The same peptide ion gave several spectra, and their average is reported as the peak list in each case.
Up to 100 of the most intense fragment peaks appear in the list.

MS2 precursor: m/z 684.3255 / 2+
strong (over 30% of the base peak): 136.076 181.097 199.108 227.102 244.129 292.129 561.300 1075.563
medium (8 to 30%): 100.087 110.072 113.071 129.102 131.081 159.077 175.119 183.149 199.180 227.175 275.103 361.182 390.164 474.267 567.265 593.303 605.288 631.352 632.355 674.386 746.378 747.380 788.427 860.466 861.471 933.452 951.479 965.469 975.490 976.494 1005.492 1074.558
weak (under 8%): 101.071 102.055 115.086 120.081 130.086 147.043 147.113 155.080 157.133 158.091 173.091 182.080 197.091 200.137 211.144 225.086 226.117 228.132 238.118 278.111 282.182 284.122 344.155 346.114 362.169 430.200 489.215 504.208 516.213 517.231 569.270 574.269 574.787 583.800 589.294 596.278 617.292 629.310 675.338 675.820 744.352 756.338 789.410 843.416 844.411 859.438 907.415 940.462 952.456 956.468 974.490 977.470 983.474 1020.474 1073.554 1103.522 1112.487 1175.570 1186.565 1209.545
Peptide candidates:
1. GTPE[Dioxidation]YNISLGER, probability 0.99
Modified residues: dioxidation on E4 | Theoretical neutral mass: 1366.6365 Da | Matched intensity: 25% | Backbone bonds with an ion: 8 of 11 | Protein: Peptidoglycan-associated lipoprotein (pal, P0A912) | Protein positions: 113-124 | Species: Escherichia coli
Fragment matches: 136.076 (immonium Y), 561.300 (y5), 175.119 (y1), 788.427 (y7), 131.081 (a2), 159.077 (b2), 361.182 (y3), 674.386 (y6), 605.288 (y10++), 951.479 (y8), 474.267 (y4), 102.055 (immonium E), 238.118 (b3-H2O), 596.278 (y10-H2O++), 344.155 (y3-NH3), 158.091 (y1-NH3), 228.132 (a3), 675.820 (parent-NH3++)

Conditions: Source species: Escherichia coli. Fragmentation technique: HCD.